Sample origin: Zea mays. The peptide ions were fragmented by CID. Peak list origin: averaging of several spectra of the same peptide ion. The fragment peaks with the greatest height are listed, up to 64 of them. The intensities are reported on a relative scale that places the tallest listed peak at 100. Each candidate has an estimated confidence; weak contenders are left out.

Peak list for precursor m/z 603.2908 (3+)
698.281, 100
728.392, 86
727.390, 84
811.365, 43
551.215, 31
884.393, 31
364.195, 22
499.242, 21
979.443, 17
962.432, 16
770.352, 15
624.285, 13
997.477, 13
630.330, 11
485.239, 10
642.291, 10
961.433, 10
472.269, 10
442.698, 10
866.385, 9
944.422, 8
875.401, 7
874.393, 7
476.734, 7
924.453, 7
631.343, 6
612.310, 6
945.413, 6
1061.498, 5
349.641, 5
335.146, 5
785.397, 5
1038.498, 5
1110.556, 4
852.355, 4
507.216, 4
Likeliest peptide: EC(cam)RPVQNLLFSEC(cam)R, secure, 99%
PTMs: carbamidomethylation on C2 and carbamidomethylation on C13; Molecular formula: C75H122N24O24S2; Bond coverage: 7 of 13
Marked peaks:
| m/z | ion |
|---|---|
| 335.146 | y2 |
| 349.641 | y5++ |
| 442.698 | b7++ |
| 499.242 | b8++ |
| 551.215 | y4 |
| 624.285 | b5-H2O |
| 642.291 | b5 |
| 698.281 | y5 |
| 770.352 | b6 |
| 811.365 | y6 |
| 866.385 | b7-H2O |
| 884.393 | b7 |
| 924.453 | y7 |
| 997.477 | b8 |
| 1038.498 | y8 |
| 1110.556 | b9 |